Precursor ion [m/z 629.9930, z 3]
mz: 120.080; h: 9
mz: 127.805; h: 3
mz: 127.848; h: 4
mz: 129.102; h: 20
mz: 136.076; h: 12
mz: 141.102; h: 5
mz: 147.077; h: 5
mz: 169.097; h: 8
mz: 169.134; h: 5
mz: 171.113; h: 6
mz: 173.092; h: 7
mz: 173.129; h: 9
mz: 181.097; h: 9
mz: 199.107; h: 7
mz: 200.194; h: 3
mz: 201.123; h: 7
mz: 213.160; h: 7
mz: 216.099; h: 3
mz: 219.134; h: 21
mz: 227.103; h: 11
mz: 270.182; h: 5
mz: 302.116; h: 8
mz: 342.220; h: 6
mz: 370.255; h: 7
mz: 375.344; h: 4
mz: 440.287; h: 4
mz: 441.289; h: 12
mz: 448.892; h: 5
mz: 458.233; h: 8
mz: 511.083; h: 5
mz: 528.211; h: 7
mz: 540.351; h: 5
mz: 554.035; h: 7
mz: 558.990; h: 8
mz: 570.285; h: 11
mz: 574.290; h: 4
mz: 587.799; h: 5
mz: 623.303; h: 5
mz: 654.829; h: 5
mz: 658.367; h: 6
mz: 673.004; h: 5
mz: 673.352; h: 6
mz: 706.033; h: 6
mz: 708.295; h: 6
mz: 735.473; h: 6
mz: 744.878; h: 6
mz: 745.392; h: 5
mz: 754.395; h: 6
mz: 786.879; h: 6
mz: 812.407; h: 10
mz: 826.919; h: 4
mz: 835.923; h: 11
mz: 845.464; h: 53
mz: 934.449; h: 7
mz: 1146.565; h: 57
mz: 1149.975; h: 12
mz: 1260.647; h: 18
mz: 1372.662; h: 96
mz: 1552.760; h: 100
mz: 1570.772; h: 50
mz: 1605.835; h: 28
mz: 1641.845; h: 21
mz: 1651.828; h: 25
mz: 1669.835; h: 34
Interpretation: LGFKRGADPGM[Oxidation]PEPTVLS
Match probability: 90%
Other candidates: none
Chemical formula: C83H134N22O26S; Intensity explained: 64%; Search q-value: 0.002; Protein's organism: Homo sapiens; Stretches of unproven order: L1-G2, F3-D8, P9-M11, P12-E13, P14-T15, L17-S18
Ion assignments: 120.080 is F immonium, 171.113 is b2+, 181.097 is int PT-H2O, 199.107 is int PT, 201.123 is y2-H2O+, 213.160 is int VL, 219.134 is y2+, 227.103 is int PE, 302.116 is int PGM[Oxidation], 528.211 is int PGM[Oxidation]PE, 845.464 is b8+, 1146.565 is b11+, 1372.662 is b13+, 1552.760 is b15-H2O+, 1570.772 is b15+, 1605.835 is b16-CH4SO+, 1641.845 is a16+, 1651.828 is b16-H2O+, 1669.835 is b16+

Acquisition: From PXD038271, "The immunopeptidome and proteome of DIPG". Organism(s): Homo sapiens. Cell pellets lysed in IGEPAL buffer; serial immunoaffinity capture (BB7.2 then W6/32); acid elution, 5 kDa filter, C18 desalting, iRT spike; nanoLC-MS/MS on Q Exactive Plus, DDA, HCD. Sample details: strain: SU-DIPG35; material: cultured cells; health: diffuse intrinsic pontine glioma; medium: tumor stem medium; extract: HLA-A2 peptide pull-down (BB7.2); method: Q Exactive Plus, nanoLC-MS/MS DDA. No digest: the peptides were measured without adding a protease.